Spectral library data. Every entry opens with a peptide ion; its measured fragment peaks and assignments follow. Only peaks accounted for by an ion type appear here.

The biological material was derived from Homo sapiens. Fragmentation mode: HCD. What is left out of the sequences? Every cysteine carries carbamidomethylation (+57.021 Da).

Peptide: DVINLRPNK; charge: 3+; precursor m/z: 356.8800
  129.104 | 7 [y1-H2O]
  130.088 | 4 [y1-NH3]
  147.114 | 5 [y1]
  187.110 | 100 [a2]
  200.142 | 6 [internal IN-CO]
  212.105 | 2 [internal PN]
  215.105 | 10 [b2]
  228.136 | 12 [internal IN]
  261.158 | 2 [y2]
  270.195 | 1 [internal LR]
  314.203 | 3 [y5++]
  340.201 | 1 [y3-H2O]
  341.183 | 2 [y3-NH3]
  362.713 | 5 [y6-NH3++]
  371.226 | 24 [y6++]
  384.239 | 5 [internal NLR]
  419.254 | 4 [y7-NH3++]
  427.768 | 45 [y7++]
  496.303 | 1 [y4-H2O]
  514.315 | 11 [y4]
  610.374 | 5 [y5-NH3]
  627.400 | 24 [y5]
  724.418 | 14 [y6-NH3]
  741.443 | 51 [y6]
Assignment confidence: 99%

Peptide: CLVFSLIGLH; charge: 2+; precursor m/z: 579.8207
  110.072 | 12 [imm H]
  120.081 | 14 [imm F]
  133.043 | 4 [a1]
  156.077 | 29 [y1]
  246.127 | 100 [a2]
  269.162 | 6 [y2]
  274.122 | 53 [b2]
  326.181 | 23 [y3]
  373.191 | 27 [b3]
  439.268 | 11 [y4]
  552.354 | 5 [y5]
  639.384 | 15 [y6]
  786.453 | 32 [y7]
  885.523 | 28 [y8]
Assignment confidence: 99%